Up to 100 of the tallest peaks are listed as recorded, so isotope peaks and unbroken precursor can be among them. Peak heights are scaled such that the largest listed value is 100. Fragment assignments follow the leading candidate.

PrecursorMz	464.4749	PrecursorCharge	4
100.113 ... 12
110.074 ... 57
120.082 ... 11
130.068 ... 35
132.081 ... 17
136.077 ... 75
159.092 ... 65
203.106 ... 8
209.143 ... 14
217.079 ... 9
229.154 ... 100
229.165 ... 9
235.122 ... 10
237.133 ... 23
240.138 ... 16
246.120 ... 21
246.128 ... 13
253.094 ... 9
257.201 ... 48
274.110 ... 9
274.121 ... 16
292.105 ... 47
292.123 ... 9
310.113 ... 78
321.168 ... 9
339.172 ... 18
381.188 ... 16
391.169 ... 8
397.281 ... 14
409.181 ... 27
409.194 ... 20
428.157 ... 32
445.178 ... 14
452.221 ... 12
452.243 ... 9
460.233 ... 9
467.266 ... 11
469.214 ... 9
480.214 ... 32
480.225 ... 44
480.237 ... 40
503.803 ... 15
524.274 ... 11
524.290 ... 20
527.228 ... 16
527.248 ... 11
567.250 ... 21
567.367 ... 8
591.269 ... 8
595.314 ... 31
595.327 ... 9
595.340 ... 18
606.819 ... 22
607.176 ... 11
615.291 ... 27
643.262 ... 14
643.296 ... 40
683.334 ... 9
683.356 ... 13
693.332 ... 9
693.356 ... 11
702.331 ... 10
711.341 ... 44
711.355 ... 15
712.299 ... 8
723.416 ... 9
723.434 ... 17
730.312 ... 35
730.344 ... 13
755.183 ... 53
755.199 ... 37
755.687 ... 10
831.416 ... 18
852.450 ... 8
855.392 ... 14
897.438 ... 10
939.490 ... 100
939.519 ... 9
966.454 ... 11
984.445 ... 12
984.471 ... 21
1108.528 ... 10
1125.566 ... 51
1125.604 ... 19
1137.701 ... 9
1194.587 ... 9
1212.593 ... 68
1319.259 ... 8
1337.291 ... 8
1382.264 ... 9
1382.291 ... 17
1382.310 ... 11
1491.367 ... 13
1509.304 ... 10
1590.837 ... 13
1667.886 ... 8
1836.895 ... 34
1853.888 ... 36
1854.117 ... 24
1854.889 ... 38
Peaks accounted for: 110.074 Imm-H, 136.077 Imm-Y, 159.092 Imm-W, 209.143 HV-CO internal, 217.079 SE internal, 229.154 y2, 235.122 HP internal, 237.133 HV internal, 246.120 SW-CO internal, 253.094 DH internal, 274.121 SW internal, 292.105 b3-H2O, 310.113 b3, 381.188 a4, 391.169 b4-H2O, 409.181 b4, 452.221 a5, 467.266 y4, 480.225 b5, 524.290 y5, 595.314 y6, 615.291 a6, 643.296 b6, 712.299 b7-H2O, 723.416 y7, 730.312 b7, 852.450 y8, 939.490 y9, 1108.528 y10-NH3, 1125.566 y10, 1194.587 y11-H2O, 1212.593 y11, 1854.889 precursor
Sequences that fit:
1. GDHVAYSWSEKAGTHPL (99%)
Modified residues: none
Molecular formula: C83H119N23O26
Calculated monoisotopic mass: 1853.8697 Da
Intensity explained: 50%
Backbone bonds with an ion: 12 of 16
From protein: Signaling lymphocytic activation molecule (SLAMF1, Q13291)
Position in protein: 169-185
Organism: Homo sapiens
Measured neutral mass: 1853.870 Da
Order not fixed by the main ion series: G1-H3, T14-H15, P16-L17

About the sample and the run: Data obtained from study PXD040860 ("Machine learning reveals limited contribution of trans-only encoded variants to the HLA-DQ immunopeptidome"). Source organism: Homo sapiens. Digestion protocol: none (no protease). These spectra were measured on TripleTOF 5600.